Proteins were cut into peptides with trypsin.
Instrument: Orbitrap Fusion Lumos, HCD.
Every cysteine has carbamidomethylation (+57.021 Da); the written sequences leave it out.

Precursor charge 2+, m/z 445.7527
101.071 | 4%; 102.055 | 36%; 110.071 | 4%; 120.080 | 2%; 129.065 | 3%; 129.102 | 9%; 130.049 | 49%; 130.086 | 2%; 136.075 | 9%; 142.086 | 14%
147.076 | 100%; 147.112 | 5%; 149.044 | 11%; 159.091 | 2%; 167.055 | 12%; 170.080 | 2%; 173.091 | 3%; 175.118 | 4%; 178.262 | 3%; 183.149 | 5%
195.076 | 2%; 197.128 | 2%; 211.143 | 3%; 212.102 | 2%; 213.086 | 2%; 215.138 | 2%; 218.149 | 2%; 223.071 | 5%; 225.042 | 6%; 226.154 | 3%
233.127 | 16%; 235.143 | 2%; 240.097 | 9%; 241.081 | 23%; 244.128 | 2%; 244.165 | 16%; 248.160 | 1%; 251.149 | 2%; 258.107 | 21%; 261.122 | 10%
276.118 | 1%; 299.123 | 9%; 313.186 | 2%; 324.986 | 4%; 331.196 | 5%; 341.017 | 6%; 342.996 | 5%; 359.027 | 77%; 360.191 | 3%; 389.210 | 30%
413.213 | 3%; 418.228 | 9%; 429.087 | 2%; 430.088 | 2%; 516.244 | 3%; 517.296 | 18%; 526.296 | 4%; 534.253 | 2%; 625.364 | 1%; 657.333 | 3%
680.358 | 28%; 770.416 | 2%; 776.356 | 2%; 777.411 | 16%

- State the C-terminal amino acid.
  K = lysine.

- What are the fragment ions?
  y1-H2O (129.10), y1-NH3 (130.09), immonium Y (136.08), y1 (147.11), a2 (183.15), b2 (211.14), y2-H2O (226.15), y2 (244.17), y3-H2O (313.19), y3 (331.20), PYV internal (360.19), y7 2+ (389.21), y4 (418.23), y5 (517.30), PYVSS internal (534.25), y6 (680.36), y7 (777.41)

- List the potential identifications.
  IPYVSSPK
Est. probability: 99%